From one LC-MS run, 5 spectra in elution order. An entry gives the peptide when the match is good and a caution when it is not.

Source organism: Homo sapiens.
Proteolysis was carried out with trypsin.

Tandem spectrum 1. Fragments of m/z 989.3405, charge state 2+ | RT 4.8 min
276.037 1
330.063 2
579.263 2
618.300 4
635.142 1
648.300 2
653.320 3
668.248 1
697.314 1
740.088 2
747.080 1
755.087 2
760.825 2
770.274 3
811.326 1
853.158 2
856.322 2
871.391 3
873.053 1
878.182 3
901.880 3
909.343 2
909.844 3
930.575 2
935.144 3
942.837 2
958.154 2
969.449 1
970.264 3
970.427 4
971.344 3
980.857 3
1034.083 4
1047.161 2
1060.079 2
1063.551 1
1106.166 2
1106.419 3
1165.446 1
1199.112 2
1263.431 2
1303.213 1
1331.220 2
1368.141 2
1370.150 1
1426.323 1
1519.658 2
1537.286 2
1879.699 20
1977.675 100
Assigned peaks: no assignments
Best candidate: unknown

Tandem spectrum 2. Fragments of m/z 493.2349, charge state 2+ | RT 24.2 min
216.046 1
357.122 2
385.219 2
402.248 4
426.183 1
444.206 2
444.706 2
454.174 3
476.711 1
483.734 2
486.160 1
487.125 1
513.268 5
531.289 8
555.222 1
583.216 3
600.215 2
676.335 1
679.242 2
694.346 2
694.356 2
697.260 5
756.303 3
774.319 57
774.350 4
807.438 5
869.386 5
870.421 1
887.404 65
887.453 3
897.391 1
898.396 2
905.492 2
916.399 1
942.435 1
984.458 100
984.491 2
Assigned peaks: no assignments
Best candidate: not identified

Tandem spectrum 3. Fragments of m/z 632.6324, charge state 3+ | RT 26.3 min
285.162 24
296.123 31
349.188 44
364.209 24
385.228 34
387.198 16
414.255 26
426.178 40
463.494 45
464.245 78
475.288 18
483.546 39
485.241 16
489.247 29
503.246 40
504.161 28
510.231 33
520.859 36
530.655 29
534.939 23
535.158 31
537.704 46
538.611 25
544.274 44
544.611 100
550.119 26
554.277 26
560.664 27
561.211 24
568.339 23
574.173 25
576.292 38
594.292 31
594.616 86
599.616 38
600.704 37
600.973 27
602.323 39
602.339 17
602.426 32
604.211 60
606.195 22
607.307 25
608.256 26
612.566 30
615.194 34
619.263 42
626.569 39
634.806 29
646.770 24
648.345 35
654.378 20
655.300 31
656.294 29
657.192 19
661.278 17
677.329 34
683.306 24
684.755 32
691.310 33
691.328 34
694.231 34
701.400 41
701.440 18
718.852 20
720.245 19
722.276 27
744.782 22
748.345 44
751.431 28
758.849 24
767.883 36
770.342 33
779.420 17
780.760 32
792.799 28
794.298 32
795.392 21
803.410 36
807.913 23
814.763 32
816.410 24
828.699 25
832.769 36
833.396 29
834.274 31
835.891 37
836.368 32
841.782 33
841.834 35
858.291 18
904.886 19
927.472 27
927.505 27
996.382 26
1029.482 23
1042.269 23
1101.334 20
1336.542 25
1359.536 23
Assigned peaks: no assignments
Best candidate: none found

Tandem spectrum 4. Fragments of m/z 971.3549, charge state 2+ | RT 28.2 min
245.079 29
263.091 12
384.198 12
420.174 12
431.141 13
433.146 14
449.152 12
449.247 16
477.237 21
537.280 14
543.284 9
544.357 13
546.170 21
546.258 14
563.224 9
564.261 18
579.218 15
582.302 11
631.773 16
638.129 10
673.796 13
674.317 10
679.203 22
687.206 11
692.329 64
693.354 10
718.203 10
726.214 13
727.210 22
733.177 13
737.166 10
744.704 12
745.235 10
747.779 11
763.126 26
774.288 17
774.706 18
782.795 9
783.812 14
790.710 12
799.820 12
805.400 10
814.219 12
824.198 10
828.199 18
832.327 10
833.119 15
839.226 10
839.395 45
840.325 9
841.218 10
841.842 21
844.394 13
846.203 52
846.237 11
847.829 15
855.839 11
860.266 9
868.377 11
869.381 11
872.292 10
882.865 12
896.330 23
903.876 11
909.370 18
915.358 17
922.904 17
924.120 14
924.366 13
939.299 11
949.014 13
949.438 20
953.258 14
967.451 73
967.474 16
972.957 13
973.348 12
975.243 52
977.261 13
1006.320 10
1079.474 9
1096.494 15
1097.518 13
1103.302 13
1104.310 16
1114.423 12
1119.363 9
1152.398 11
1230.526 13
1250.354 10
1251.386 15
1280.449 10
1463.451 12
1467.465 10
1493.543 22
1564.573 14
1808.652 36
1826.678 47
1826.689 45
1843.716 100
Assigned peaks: no assignments
Best candidate: not identified

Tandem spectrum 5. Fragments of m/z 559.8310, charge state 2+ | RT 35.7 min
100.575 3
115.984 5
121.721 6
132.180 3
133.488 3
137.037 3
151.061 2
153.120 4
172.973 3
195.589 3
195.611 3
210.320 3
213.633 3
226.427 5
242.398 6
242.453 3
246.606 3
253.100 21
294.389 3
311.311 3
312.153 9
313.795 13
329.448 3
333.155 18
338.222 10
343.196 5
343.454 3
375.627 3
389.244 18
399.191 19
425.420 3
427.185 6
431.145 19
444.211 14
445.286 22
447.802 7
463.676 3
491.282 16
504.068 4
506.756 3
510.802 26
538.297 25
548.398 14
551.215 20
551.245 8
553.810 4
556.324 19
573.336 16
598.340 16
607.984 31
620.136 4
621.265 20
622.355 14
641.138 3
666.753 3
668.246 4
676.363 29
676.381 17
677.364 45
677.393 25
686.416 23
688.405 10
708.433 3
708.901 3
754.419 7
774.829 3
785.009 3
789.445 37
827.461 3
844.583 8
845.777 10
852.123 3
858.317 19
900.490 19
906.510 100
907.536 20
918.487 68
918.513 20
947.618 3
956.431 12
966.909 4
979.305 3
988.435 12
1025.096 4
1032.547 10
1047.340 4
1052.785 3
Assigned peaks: y4 at 445.286; y5 at 573.336; y6 at 686.416; y8 at 906.510; b8-NH3 at 827.461
Best candidate: VLGYIQLGQK
Match probability: 55%
Not ruled out: another sequence or form, 45%